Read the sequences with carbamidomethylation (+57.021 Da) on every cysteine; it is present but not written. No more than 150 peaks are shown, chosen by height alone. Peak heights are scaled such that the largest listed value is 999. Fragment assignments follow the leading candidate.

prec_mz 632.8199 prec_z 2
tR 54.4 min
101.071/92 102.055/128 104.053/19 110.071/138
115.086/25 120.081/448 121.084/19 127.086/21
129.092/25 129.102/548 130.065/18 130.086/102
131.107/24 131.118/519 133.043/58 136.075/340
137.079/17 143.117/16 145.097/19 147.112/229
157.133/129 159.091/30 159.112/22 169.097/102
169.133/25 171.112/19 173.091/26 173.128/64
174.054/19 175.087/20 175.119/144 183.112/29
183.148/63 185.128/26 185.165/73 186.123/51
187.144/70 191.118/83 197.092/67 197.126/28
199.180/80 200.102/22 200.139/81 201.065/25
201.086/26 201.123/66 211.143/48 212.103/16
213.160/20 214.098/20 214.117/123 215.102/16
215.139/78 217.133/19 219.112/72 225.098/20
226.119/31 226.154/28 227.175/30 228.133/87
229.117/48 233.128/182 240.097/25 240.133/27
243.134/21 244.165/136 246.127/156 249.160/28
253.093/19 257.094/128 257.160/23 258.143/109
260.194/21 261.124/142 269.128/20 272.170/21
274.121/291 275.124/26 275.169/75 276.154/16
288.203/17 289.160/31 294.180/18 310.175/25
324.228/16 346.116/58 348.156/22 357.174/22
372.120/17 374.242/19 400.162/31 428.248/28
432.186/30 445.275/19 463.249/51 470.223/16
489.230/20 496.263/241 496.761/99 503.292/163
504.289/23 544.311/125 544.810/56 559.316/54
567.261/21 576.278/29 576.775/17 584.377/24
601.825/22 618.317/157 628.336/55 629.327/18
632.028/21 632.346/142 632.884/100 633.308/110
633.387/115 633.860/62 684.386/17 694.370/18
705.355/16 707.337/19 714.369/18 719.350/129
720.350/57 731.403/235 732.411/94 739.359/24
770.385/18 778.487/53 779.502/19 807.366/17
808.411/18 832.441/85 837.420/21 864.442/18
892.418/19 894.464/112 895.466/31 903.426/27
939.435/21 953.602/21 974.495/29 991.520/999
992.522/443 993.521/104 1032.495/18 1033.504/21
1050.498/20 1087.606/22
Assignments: 175.119 -> y1 +R, 289.160 -> y2 +N, 503.292 -> y4 +TI, 618.317 -> y5 +D, 731.403 -> y6 +L, 894.464 -> y7 +Y, 991.520 -> y8 +P, 496.263 -> y8++, 576.278 -> y9++ +C, 274.121 -> b2 +LC, 974.495 -> y8-NH3, 246.127 -> a2, 489.230 -> internal PYLD, 133.043 -> imm. C(cam), 136.075 -> imm. Y, 137.079 -> imm. Y isotope, 275.124 -> b2 isotope, 496.761 -> y8++ isotope, 576.775 -> y9++ isotope, 732.411 -> y6 isotope, 895.466 -> y7 isotope, 992.522 -> y8 isotope, 993.521 -> y8 2nd isotope
Assignment: LCPYLDTINR
Match confidence: confident
Modifications: only the fixed ones; Chemical formula: C55H89N15O17S; Monoisotopic mass: 1263.6282 Da; Share of listed intensity explained: 34%; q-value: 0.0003; Order not fixed by the main ion series: T7-I8

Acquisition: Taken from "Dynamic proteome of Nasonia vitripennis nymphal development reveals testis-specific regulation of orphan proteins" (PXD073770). Organism of origin: Nasonia vitripennis. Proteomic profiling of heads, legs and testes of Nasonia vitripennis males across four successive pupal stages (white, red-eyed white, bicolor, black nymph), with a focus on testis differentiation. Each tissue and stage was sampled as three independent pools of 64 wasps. Cleavage enzyme: trypsin. Note that the instrument was Q Exactive HF.